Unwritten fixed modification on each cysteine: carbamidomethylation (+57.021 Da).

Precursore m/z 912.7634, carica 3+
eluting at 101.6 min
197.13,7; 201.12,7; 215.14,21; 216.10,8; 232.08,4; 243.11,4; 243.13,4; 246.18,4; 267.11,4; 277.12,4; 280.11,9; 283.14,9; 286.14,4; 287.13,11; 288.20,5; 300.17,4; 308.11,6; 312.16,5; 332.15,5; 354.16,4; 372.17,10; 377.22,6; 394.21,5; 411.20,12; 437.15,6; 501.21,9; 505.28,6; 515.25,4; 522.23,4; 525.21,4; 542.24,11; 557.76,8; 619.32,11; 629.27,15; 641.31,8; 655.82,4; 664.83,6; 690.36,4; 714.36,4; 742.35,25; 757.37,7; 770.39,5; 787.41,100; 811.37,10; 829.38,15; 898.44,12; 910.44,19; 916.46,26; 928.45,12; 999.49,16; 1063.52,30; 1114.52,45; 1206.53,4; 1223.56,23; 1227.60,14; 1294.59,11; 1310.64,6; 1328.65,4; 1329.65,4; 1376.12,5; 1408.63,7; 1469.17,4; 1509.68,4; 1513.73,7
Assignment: AYHEQLSVADITNACFEPANQMVK
Estimated confidence: 99%
Not ruled out: n/a
Modifications: only the fixed ones
Precursor error: +0.0 ppm
Matched intensity: 93%
Bonds covered: 20 of 23
Protein: Tubulin alpha chain (LOC127365460, A0A8P4KJH2)
Position in protein: 281-304
Taxon: Dicentrarchus labrax
Order taken from the database: A1-H3, V23-K24
Labelled peaks: y7 at 787.41, b10 at 1114.52, y9 at 1063.52, y8 at 916.46, b6 at 742.35, y10 at 1223.56, int IT at 215.14, b8-H2O at 910.44, b9 at 999.49, b5 at 629.27, b7 at 829.38, b11 at 1227.60, y8-H2O at 898.44, int PANQ at 411.20, b8 at 928.45, y5 at 619.32, int PANQM at 542.24, y11 at 1294.59, int TNA at 287.13, b3 at 372.17, b7-H2O at 811.37, int CF-CO at 280.11, b4 at 501.21, int PAN at 283.14, int PANQMV at 641.31, int TN at 216.10, b10 2+ at 557.76, b14 2+ at 757.37, y12 at 1408.63, b14 at 1513.73, int LS at 201.12, int IT-H2O at 197.13, int CF at 308.11, y3 at 377.22, int CFE at 437.15, b12 2+ at 664.83, b12-H2O at 1310.64, y4 at 505.28, y7-NH3 at 770.39, y7 2+ at 394.21, int FE at 277.12, int VAD at 286.14, y6 at 690.36, a6 at 714.36, y2 at 246.18, y10-NH3 at 1206.53, b12-H2O 2+ at 655.82, y13 at 1509.68, b3-H2O at 354.16, b12 13C at 1329.65, b12 at 1328.65, int AC at 232.08, int HE at 267.11, int NQ at 243.11

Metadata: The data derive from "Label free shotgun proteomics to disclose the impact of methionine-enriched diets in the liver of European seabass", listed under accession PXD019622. The sample was prepared from Dicentrarchus labrax. Recorded for this sample: material: liver; time: 85 days of feeding. Proteins were digested with trypsin. Acquisition was done on Q Exactive.